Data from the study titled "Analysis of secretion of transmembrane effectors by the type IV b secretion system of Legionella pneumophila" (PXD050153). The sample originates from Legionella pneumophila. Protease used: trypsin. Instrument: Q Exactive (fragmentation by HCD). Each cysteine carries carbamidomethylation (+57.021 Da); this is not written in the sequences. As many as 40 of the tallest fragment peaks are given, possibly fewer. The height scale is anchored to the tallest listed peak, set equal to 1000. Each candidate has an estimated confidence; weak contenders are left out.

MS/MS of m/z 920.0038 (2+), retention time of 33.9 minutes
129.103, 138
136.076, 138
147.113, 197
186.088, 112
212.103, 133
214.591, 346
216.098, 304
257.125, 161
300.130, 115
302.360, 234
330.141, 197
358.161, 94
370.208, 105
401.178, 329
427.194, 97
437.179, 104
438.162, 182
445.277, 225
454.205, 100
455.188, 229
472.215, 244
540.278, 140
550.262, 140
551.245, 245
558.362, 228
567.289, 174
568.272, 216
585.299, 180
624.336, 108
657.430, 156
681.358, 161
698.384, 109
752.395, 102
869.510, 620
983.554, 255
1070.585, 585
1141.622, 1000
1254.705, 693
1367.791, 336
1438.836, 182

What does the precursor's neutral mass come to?
The neutral mass is 1837.993 Da, from (m/z − 1.00728) × 2.

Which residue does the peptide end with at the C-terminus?
The residue is lysine (K).

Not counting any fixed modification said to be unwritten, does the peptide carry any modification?
None to report.

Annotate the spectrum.
147.11 (y1); 445.28 (y4); 558.36 (y5); 657.43 (y6); 869.51 (y8); 983.55 (y9); 1070.59 (y10); 1141.62 (y11); 1254.71 (y12); 1367.79 (y13); 1438.84 (y14); 216.10 (b2); 330.14 (b3); 401.18 (b4); 472.22 (b5); 585.30 (b6); 698.38 (b7); 129.10 (y1-H2O); 454.21 (b5-H2O); 455.19 (b5-NH3); 567.29 (b6-H2O); 568.27 (b6-NH3); 681.36 (b7-NH3); 752.40 (b8-NH3); 186.09 (internal NA); 212.10 (internal NP); 257.13 (internal NAA); 300.13 (internal NNA); 370.21 (internal NAAL); 624.34 (internal PDVIQA)

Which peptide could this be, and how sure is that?
TNNAALLASNPDVIQAVK 99%